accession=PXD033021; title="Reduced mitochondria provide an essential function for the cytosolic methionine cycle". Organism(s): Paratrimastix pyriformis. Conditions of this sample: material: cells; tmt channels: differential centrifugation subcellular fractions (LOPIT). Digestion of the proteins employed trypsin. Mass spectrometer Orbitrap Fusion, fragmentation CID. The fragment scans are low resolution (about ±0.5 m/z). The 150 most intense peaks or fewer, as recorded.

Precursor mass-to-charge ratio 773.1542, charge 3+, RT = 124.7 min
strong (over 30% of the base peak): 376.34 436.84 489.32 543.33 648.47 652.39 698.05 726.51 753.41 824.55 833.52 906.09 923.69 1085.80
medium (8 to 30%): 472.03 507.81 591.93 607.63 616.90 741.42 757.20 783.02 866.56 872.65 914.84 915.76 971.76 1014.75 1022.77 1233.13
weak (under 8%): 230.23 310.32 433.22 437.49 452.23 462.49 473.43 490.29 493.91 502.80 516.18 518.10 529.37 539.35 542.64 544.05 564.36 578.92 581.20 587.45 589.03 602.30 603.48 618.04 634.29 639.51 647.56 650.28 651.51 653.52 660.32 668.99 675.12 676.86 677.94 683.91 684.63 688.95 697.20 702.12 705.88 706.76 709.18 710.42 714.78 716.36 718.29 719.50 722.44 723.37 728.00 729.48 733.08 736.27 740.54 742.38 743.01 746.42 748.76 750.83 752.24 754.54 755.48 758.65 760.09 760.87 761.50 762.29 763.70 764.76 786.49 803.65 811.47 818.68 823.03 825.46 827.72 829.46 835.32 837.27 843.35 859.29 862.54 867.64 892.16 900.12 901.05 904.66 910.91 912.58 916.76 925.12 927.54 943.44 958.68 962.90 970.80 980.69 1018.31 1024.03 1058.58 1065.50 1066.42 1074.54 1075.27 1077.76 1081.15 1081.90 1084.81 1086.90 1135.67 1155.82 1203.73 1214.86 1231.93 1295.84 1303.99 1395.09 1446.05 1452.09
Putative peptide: (tmt)-K(tmt)IGDAAAPLVGLTYIK(tmt)
Reliability: near certain
Monoisotopic mass: 2316.4389 Da
Precursor mass error: +0.8 ppm
Bonds covered: 12 of 15
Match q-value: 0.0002
From protein: Hsp70-Hsp90 organizing protein 2 (PAPYR_10873, A0ABQ8U510)
Organism: Paratrimastix pyriformis
Precursor neutral mass: 2316.441 Da
Residues the ladder does not order: I2-D4
Peak assignments:
376.34 → y1
436.84 → b4²⁺
489.32 → y2
490.29 → y2 M+1
507.81 → b6²⁺
543.33 → b7²⁺
587.45 → b1
591.93 → b8²⁺
616.90 → y9²⁺
648.47 → b9²⁺
652.39 → y3
653.52 → y3 M+1
698.05 → b10²⁺
726.51 → b11²⁺
753.41 → y4
754.54 → y4 M+1
783.02 → b12²⁺
824.55 → b13-H2O²⁺
833.52 → b13²⁺
866.56 → y5
867.64 → y5 M+1
872.65 → b4
906.09 → b14-H2O²⁺
914.84 → b14²⁺
923.69 → y6
971.76 → b15²⁺
1014.75 → b6
1022.77 → y7
1085.80 → b7
1086.90 → b7 M+1
1233.13 → y9
1295.84 → b9
1303.99 → y10
1446.05 → y12
1452.09 → b11